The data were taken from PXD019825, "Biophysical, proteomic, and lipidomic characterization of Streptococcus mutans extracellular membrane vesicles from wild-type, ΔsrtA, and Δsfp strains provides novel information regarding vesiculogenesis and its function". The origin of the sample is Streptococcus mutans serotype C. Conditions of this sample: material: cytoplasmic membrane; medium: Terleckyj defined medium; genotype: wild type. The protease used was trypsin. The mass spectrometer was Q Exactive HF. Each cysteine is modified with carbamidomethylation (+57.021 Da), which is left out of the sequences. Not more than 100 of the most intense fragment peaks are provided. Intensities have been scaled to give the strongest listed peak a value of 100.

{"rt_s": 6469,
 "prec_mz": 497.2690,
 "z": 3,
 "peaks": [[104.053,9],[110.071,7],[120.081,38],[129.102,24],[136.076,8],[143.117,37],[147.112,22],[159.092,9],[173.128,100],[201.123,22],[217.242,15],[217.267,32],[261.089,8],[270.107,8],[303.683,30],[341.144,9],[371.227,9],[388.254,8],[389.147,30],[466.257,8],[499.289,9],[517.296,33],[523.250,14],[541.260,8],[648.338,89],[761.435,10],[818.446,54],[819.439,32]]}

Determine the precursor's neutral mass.
Take the m/z, subtract 1.00728, multiply what remains by 3, and you get 1488.785 Da.

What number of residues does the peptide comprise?
It contains 14 residues.

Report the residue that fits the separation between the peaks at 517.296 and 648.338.
Measured gap 131.042 versus residue mass 131.040: a match to methionine (M).

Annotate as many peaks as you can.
{"104.053": "imm. M", "129.102": "y1-H2O", "147.112": "y1", "173.128": "a2", "201.123": "b2", "261.089": "internal-ME", "371.227": "y3-NH3", "388.254": "y3", "389.147": "internal-MEQ", "499.289": "y4-H2O", "517.296": "y4", "541.260": "b6-H2O", "648.338": "y5", "818.446": "y7"}

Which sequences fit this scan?
SIEGTALGIMEQLK
Match confidence: 0.99

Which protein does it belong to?
Phosphate acyltransferase (plsX, Q8DWL9), residues 234 to 247.

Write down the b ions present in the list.
b2.